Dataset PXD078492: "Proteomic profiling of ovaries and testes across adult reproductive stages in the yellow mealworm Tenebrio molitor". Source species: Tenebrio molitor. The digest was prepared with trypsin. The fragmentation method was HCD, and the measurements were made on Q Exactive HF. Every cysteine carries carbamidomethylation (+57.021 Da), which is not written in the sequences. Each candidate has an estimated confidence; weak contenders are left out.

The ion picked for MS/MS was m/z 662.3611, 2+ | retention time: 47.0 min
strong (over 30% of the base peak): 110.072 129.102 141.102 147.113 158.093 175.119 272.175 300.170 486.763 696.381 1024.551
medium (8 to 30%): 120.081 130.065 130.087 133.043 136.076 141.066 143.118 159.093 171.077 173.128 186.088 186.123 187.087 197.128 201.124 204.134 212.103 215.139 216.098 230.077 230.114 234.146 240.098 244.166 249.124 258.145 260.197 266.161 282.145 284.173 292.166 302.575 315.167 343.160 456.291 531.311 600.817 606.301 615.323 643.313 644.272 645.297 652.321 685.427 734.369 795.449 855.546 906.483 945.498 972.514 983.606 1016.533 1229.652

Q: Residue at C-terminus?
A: Residue: lysine (K).

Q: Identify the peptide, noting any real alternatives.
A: LWTQVGQNIHK
Confidence: confident, 99%
Alternatives: none in contention

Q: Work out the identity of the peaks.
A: 147.113 is y1; 284.173 is y2; 696.381 is y6; 795.449 is y7; 1024.551 is y9; 300.170 is b2; 129.102 is y1-H2O; 130.087 is y1-NH3; 266.161 is y2-H2O; 906.483 is y8-NH3; 272.175 is a2; 110.072 is immonium H; 159.093 is immonium W

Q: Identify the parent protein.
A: Multifunctional fusion protein (GEV33_012093, A0A8J6L9A6), residues 275 to 285.

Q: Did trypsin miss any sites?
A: Zero missed sites.